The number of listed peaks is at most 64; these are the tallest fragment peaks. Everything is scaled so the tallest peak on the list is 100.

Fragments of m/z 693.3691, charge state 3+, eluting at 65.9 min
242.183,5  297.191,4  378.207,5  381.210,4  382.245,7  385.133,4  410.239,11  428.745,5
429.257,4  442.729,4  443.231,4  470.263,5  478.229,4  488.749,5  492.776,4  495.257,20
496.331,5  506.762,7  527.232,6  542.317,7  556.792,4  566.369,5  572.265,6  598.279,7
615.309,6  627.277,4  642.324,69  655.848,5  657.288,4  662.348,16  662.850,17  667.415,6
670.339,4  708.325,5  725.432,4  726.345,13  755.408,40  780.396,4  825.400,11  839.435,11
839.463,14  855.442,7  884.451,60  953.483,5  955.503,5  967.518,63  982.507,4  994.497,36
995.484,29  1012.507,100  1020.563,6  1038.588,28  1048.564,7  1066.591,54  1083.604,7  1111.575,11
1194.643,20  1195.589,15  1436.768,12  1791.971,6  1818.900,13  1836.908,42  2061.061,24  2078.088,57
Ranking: {"IKPGVATGDQVQEIFNYAK": "99%"}
Elemental formula: C94H148N24O29
Theoretical neutral mass: 2077.0844 Da
Precursor error: +0.5 ppm
Bonds covered: 11 of 18
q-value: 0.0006
Observed mass: 2077.085 Da
Specificity: one end was not made by the enzyme
Marked peaks: y8 (1012.507); y5 (642.324); b10 (967.518); y7 (884.451); precursor (2078.088); b11 (1066.591); y17 (1836.908); y6 (755.408); y8-H2O (994.497); y8-NH3 (995.484); a11 (1038.588); y4 (495.257); b12 (1194.643); b13^2+i (662.850); b13^2 (662.348); b9 (839.463); y17-H2O (1818.900); b14 (1436.768); y9 (1111.575); y8^2 (506.762); b11-H2O (1048.564); internal KPGV (382.245); b7 (667.415); y6^2 (378.207); b6 (566.369); b2 (242.183); internal VQEI (470.263); y3 (381.210); y7^2+i (443.231); y7^2 (442.729); y4-NH3 (478.229)

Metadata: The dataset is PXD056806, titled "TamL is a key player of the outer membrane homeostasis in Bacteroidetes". Sample source (organism): Flavobacterium johnsoniae. Conditions of this sample: medium: CYE medium. Peptides were produced with trypsin as the protease. Recorded on timsTOF Pro.